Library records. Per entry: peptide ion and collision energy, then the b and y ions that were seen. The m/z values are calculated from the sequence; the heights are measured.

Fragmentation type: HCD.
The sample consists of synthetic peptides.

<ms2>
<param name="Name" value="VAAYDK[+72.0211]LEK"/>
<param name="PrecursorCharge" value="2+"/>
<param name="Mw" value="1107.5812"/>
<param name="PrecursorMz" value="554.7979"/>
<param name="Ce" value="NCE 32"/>
<x>147.11 171.11 242.15 276.16 389.24 434.23 469.75 505.26 520.24 589.36 704.38 867.45 938.48 1009.52</x>
<height>11 100 20 7 9 8 1 7 1 16 33 41 84 51</height>
<ion>"y_1" "b_2" "b_3" "y_2" "y_3" "y_6^2" "y_7^2" "y_8^2" "b_5" "y_4" "y_5" "y_6" "y_7" "y_8"</ion>
</ms2>

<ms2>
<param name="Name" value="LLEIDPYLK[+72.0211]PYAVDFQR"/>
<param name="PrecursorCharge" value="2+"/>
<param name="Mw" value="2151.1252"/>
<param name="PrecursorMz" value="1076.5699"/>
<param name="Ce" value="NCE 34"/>
<x>175.12 227.18 303.18 356.22 450.25 565.27 584.33 664.34 844.45 898.44 925.48 995.49 1157.65 1195.61 1308.69 1471.76 1568.81 1683.84</x>
<height>16 42 2 29 30 6 3 6 5 2 6 94 100 28 10 8 53 13</height>
<ion>"y_1" "b_2" "y_2" "b_3" "y_3" "y_4" "b_5" "y_5" "b_7" "y_7" "b_15^2" "y_8" "b_9" "y_9" "y_10" "y_11" "y_12" "y_13"</ion>
</ms2>

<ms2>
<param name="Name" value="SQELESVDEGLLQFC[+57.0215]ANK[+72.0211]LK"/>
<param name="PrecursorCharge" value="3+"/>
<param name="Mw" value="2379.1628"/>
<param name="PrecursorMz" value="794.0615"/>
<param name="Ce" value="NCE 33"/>
<x>147.11 216.10 260.20 345.14 574.36 645.39 773.37</x>
<height>100 39 35 24 22 22 27</height>
<ion>"y_1" "b_2" "y_2" "b_3" "y_4" "y_5" "b_7"</ion>
</ms2>

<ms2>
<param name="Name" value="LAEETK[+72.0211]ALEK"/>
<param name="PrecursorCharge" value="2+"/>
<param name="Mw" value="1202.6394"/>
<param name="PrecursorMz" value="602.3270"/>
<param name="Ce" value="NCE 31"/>
<x>147.11 185.13 276.16 314.17 381.22 389.24 460.28 660.39 761.44 890.48 1019.53 1090.56</x>
<height>100 68 53 53 5 39 38 23 21 42 29 25</height>
<ion>"y_1" "b_2" "y_2" "b_3" "y_6^2" "y_3" "y_4" "y_5" "y_6" "y_7" "y_8" "y_9"</ion>
</ms2>

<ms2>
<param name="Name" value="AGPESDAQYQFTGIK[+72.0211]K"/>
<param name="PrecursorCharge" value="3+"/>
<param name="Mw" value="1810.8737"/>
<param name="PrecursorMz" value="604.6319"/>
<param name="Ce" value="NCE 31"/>
<x>129.07 147.11 226.12 309.69 347.23 355.16 383.23 442.19 460.31 517.33 618.38 628.26 628.34 756.32 765.45 842.41 893.51 919.38 1056.57 1370.70</x>
<height>37 100 43 7 66 27 6 37 10 40 40 34 4 16 91 8 35 4 25 3</height>
<ion>"b_2" "y_1" "b_3" "y_5^2" "y_2" "b_4" "y_6^2" "b_5" "y_3" "y_4" "y_5" "b_7" "y_10^2" "b_8" "y_6" "y_14^2" "y_7" "b_9" "y_8" "y_11"</ion>
</ms2>

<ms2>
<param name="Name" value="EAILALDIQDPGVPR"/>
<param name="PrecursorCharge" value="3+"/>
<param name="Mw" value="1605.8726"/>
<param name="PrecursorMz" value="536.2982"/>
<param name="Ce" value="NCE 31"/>
<x>175.12 186.12 263.16 272.17 314.17 320.67 371.24 384.70 427.26 428.26 441.25 498.29 525.31 611.38 640.34 726.40 768.40 839.49 881.48 967.55 1179.63 1236.65</x>
<height>45 4 29 39 30 4 5 3 3 18 4 10 100 3 12 5 20 1 1 1 1 1</height>
<ion>"y_1" "y_3^2" "y_5^2" "y_2" "b_3" "y_6^2" "y_3" "y_7^2" "b_4" "y_4" "y_8^2" "b_5" "y_5" "b_6" "y_6" "b_7" "y_7" "b_8" "y_8" "b_9" "b_11" "b_12"</ion>
</ms2>

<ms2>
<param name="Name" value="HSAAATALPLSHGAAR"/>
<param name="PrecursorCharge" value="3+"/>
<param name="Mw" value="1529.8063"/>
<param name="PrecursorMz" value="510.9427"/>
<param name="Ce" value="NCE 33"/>
<x>175.12 225.10 256.14 299.66 305.65 367.17 374.21 404.72 438.21 461.27 511.27 539.26 598.31 610.29 711.39 723.38 808.44 921.53</x>
<height>17 18 13 15 5 5 22 46 11 6 22 9 50 41 19 22 100 7</height>
<ion>"y_1" "b_2" "y_5^2" "y_6^2" "b_7^2" "b_4" "y_4" "y_8^2" "b_5" "y_9^2" "y_5" "b_6" "y_6" "b_7" "y_7" "b_8" "y_8" "y_9"</ion>
</ms2>

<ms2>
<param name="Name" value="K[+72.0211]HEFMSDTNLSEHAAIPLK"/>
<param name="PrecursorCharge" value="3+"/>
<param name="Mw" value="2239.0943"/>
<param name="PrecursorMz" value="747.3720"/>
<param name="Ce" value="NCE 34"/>
<x>147.11 260.20 338.18 357.25 375.24 467.22 470.33 483.27 524.72 541.37 612.41 614.29 638.29 745.33 746.32 749.47 813.91 814.85 832.37 850.37 878.51 885.89 942.43 947.39 965.54 1048.44 1078.63 1162.48 1192.67 1275.57 1293.72 1362.60 1491.64</x>
<height>43 16 100 73 11 31 7 5 2 3 15 16 3 18 8 15 3 12 6 20 6 35 16 14 18 7 3 16 4 4 3 4 7</height>
<ion>"y_1" "y_2" "b_2" "y_3" "y_7^2" "b_3" "y_4" "y_9^2" "b_8^2" "y_5" "y_6" "b_4" "b_10^2" "b_5" "b_12^2" "y_7" "y_15^2" "b_13^2" "b_6" "b_14^2" "y_8" "b_15^2" "b_16^2" "b_7" "y_9" "b_8" "y_10" "b_9" "y_11" "b_10" "y_12" "b_11" "b_12"</ion>
</ms2>

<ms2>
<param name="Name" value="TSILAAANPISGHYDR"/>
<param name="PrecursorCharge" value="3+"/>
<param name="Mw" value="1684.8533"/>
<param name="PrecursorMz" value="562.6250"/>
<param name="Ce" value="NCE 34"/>
<x>175.12 189.09 290.15 302.17 324.15 367.66 415.26 424.21 453.21 472.73 529.75 565.27 590.27 600.79 617.33 636.31 647.29 692.85 734.32 847.41 944.46 1058.50 1129.54 1200.58 1271.61</x>
<height>22 18 2 20 2 5 2 2 5 33 13 6 6 7 1 5 20 2 55 13 100 20 8 4 3</height>
<ion>"y_1" "b_2" "y_2" "b_3" "y_5^2" "y_6^2" "b_4" "y_7^2" "y_3" "y_8^2" "y_9^2" "y_10^2" "y_4" "y_11^2" "b_13^2" "y_12^2" "y_5" "y_13^2" "y_6" "y_7" "y_8" "y_9" "y_10" "y_11" "y_12"</ion>
</ms2>

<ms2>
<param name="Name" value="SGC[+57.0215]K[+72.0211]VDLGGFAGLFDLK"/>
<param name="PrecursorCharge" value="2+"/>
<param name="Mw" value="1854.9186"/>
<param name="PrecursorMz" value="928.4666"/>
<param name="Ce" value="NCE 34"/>
<x>145.06 147.11 260.20 375.22 473.72 505.21 522.29 635.38 692.40 763.43 910.50 967.52 1024.55 1137.63 1252.66 1351.73 1551.84</x>
<height>6 20 44 24 3 2 44 10 44 31 14 27 100 41 92 40 6</height>
<ion>"b_2" "y_1" "y_2" "y_3" "b_9^2" "b_4" "y_4" "y_5" "y_6" "y_7" "y_8" "y_9" "y_10" "y_11" "y_12" "y_13" "y_14"</ion>
</ms2>